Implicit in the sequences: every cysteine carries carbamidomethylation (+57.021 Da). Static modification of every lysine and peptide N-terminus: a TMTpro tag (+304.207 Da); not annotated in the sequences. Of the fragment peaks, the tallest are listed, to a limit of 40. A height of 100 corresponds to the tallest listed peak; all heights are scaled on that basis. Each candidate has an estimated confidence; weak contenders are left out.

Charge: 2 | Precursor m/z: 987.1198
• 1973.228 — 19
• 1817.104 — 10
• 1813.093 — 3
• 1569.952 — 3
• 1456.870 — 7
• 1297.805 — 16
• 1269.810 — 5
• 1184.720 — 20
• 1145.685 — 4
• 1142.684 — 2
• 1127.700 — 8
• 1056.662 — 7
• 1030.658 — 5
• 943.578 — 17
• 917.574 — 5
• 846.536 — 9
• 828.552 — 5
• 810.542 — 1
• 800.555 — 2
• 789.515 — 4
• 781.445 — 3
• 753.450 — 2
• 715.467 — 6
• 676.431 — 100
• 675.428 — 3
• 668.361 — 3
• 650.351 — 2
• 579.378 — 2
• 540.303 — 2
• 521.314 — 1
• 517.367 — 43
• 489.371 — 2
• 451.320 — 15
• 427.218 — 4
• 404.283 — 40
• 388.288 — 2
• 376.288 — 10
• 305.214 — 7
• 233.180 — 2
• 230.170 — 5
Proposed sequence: VLPTIDLAGIPQK
Conf.: confident
Mass error: +1.6 ppm; Bonds covered: 11 of 12; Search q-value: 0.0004; Protein match: Titin (TTN, A0A9F5I8Y1); Position in protein: 29028-29040; Protein's organism: Python bivittatus; Precursor neutral mass: 1972.225 Da; Residues the ladder does not order: P3-T4
Annotation:
mz,ion
451.320,y1
579.378,y2
676.431,y3
789.515,y4
846.536,y5
917.574,y6
1030.658,y7
1145.685,y8
1456.870,y11
1569.952,y12
404.283,b1
517.367,b2
715.467,b4
828.552,b5
943.578,b6
1056.662,b7
1127.700,b8
1184.720,b9
1297.805,b10
810.542,b5-H2O
376.288,a1
489.371,a2
800.555,a5
1269.810,a10
1973.228,p
427.218,int PTID
540.303,int PTIDL
305.214,cleaved tag

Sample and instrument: The material is from Python bivittatus. Recorded for this sample: material: heart ventricle tissue; mixed: pooled feeding timepoints (TMT multiplex). Cleaved with trypsin. The spectra were recorded on Q Exactive HF-X. Fragment m/z values are singly charged equivalents where a charge could be assigned, and as recorded otherwise.